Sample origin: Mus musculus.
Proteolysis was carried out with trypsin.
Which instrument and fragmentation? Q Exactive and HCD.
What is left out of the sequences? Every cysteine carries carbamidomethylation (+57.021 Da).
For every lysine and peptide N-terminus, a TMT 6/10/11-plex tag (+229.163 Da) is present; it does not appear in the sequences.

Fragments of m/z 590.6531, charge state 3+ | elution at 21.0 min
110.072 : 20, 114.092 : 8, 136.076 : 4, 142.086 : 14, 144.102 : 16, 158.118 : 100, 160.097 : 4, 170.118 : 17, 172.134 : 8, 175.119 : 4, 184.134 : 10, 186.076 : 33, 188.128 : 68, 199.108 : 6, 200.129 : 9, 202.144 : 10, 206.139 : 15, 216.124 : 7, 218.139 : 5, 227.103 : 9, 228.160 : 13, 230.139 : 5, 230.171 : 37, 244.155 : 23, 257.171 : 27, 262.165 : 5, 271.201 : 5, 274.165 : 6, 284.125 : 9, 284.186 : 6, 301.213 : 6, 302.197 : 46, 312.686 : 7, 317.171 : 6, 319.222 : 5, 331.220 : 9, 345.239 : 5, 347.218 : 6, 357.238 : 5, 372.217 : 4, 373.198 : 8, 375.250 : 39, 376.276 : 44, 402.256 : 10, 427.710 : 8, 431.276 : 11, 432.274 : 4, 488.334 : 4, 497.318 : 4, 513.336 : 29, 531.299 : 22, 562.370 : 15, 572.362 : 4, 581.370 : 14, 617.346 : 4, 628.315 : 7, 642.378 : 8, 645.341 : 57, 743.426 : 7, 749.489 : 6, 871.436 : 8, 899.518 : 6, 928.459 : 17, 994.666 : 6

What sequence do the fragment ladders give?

The precursor sits at m/z 590.6531 with charge 3+, so the neutral mass is 1768.937 Da.

y ions read from the C-terminal end; the starting point is water plus a proton (19.018):
y1 376.276: +357.258 = K(+229.16)
y2 513.336: +137.060 = H
y3 642.378: +129.042 = E
y4 743.426: +101.048 = T
y 899.518: +156.092 = a gap that may be R, or G + V (this step gives no order)
The whole peptide (MH+) lies 870.43 above the last y ion, matching a gap, left open

Stepping through the b ions from the N-terminus, beginning from a proton (1.007):
b1 331.220: +330.213 = T with the terminal +229.16
b2 402.256: +71.036 = A
b3 531.299: +129.043 = E
b4 645.341: +114.042 = N
b6 871.436: +226.095 = a gap that may be E + P (this step gives no order)
b7 928.459: +57.023 = G

b 928.459 plus y 743.426 differs from the neutral mass plus two protons by 99.07 = V

These singly charged ions give only part of the sequence: TAEN(226.095 Da)GVTEHK.

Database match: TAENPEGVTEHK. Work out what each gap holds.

PE accounts for the 226.095 gap (calc. 226.095).
Whole peptide: calculated 1768.936 Da, measured 1768.937.

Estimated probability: 0.99
Peaks accounted for: 376.28: y1, 513.34: y2, 257.17: y2^2, 642.38: y3, 743.43: y4, 372.22: y4^2, 899.52: y6, 331.22: b1, 402.26: b2, 531.30: b3, 645.34: b4, 871.44: b6, 928.46: b7, 312.69: y3-H2O^2, 628.32: b4-NH3, 617.35: a4, 284.13: PEG internal, 110.07: imm(H), 230.17: tag ion